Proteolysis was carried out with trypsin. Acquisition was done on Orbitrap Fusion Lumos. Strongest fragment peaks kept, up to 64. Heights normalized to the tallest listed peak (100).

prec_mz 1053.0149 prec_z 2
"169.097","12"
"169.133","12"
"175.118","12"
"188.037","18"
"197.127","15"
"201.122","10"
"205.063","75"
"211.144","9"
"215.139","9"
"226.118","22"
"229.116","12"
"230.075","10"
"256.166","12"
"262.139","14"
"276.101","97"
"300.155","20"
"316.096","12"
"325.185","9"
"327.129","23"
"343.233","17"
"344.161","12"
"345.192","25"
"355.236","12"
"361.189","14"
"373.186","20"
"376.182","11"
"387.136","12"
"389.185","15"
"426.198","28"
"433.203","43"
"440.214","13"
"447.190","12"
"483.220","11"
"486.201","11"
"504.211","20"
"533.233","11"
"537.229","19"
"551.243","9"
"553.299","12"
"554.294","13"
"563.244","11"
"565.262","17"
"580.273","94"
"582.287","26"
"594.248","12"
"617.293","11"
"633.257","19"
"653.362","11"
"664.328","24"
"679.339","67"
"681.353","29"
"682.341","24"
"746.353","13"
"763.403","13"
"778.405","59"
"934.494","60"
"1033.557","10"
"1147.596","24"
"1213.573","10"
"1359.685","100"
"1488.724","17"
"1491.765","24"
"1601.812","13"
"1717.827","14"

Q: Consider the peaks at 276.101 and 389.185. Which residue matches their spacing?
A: Taking the difference yields 113.084, in agreement with leucine or isoleucine (L/I), residue mass 113.084.

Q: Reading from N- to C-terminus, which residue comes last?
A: K (lysine).

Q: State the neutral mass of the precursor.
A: Evaluating 2 × (m/z − 1.00728) gives 2104.015 Da.

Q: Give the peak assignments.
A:
- 201.122: internal-LN(deam)-CO
- 205.063: b2
- 229.116: internal-LN(deam)
- 230.075: internal-DN
- 256.166: internal-VGV
- 262.139: y2
- 276.101: b3
- 300.155: internal-ALN(deam)
- 325.185: b4-CH4SO
- 327.129: internal-PDN
- 355.236: internal-VGVV
- 361.189: a4
- 376.182: y3
- 389.185: b4
- 426.198: internal-PDNV
- 433.203: y4
- 440.214: b5-CH4SO
- 447.190: internal-M(ox)ALN(deam)
- 483.220: internal-PDNVG
- 486.201: b5-H2O
- 504.211: b5
- 553.299: b6-CH4SO
- 563.244: y5-NH3
- 580.273: y5
- 582.287: internal-PDNVGV
- 617.293: b6
- 679.339: y6
- 682.341: b7-CH4SO
- 778.405: y7
- 934.494: y9
- 1033.557: y10
- 1147.596: y11
- 1359.685: y13
- 1488.724: y14
- 1601.812: y15

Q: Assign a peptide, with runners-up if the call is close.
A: GM(ox)ALN(deam)LEPDNVGVVVFGNDK
How sure: 0.99

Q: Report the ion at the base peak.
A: The peak at m/z 1359.685 is the ion y13, which here means the last 13 residues (PDNVGVVVFGNDK), charge 1+.

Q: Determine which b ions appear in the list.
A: b2, b3, b4, b5 and b6.

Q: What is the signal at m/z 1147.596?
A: Peak at m/z 1147.596, assigned y11: the last 11 residues (NVGVVVFGNDK), charge 1+.